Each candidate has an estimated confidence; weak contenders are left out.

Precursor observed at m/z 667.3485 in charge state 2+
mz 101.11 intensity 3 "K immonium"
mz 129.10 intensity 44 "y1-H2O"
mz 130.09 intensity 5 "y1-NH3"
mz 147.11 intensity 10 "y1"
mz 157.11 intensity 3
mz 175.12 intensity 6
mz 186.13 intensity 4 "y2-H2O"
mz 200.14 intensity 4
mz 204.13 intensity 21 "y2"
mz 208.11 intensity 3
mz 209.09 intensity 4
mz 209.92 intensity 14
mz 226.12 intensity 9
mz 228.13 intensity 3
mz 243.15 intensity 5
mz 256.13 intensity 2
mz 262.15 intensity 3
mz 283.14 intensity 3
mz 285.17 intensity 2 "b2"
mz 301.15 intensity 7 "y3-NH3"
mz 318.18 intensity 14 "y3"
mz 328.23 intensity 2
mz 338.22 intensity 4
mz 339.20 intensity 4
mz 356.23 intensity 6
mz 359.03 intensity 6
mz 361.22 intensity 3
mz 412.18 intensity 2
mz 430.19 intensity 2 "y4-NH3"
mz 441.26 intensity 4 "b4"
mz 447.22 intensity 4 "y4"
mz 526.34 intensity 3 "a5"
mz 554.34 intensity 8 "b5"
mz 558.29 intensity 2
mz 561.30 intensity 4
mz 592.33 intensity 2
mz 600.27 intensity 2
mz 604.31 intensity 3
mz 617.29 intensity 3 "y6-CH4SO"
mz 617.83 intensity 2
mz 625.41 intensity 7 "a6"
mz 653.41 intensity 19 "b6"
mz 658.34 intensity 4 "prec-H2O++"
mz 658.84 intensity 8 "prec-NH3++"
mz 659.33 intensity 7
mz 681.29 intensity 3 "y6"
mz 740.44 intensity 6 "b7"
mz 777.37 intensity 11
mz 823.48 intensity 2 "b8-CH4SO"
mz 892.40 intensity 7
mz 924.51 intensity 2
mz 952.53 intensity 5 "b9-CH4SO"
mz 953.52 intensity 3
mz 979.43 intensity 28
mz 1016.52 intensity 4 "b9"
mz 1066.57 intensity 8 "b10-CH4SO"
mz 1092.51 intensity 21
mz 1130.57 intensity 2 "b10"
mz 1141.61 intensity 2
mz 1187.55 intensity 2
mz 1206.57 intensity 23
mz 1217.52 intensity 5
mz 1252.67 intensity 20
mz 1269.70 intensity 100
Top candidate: RQGVLVSM[+15.9949]ENGK (99%)
Modified residues: oxidation on M8
Formula: C54H96N18O19S
Error: +0.3 ppm
From protein: Large ribosomal subunit assembly factor BipA (bipA, O07631)
Position in protein: 486-497

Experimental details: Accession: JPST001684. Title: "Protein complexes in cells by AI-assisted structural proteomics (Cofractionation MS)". This one is from Bacillus subtilis subsp. subtilis str. 168. Sample conditions: strain: 168. Protease used: trypsin. Measured on Q Exactive.